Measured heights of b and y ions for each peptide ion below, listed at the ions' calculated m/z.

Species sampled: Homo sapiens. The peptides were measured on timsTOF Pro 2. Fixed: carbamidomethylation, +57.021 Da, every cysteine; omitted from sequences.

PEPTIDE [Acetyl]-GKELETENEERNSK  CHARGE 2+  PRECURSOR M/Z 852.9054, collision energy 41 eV
228.13|160 [b2]
357.18|414 [b3]
470.26|104 [b4]
599.30|78 [b5]
700.35|55 [b6]
762.37|125 [y6]
829.39|125 [b7]
943.44|1000 [b8]
1072.48|137 [b9]
1106.51|295 [y9]
1235.55|486 [y10]
1348.63|199 [y11]

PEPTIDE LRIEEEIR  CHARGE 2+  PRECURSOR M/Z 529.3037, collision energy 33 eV
288.20|547 [y2]
383.28|375 [b3]
417.25|43 [y3]
512.32|270 [b4]
546.29|438 [y4]
641.36|352 [b5]
675.33|645 [y5]
770.40|1000 [b6]
788.41|789 [y6]
883.49|184 [b7]

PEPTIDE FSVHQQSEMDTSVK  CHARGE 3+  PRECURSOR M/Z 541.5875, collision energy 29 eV
434.26|948 [y4]
549.29|991 [y5]
599.29|417 [b5]
645.29|1000 [y11++]
680.33|313 [y6]
727.35|705 [b6]
738.34|991 [y13++]
738.82|835 [b13++]
809.37|652 [y7]
814.38|539 [b7]
896.40|591 [y8]

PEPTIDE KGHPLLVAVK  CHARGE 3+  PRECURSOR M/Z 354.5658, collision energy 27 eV
267.16|756 [b5++]
317.22|771 [y3]
323.71|1000 [b6++]
416.29|425 [y4]
420.24|811 [b4]
529.37|551 [y5]
533.32|488 [b5]
642.45|268 [y6]
646.40|244 [b6]
739.51|488 [y7]
745.47|465 [b7]
816.51|480 [b8]

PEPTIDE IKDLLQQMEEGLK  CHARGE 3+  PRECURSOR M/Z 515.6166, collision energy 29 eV
242.19|350 [b2]
260.20|820 [y2]
317.22|475 [y3]
357.21|510 [b3]
446.26|295 [y4]
470.30|550 [b4]
481.73|450 [y8++]
575.30|800 [y5]
583.38|460 [b5]
614.82|490 [b10++]
699.87|470 [b12++]
706.34|1000 [y6]
711.44|455 [b6]
716.38|1000 [y12++]
834.40|970 [y7]
839.50|210 [b7]
962.46|390 [y8]
1075.55|210 [y9]
1188.63|135 [y10]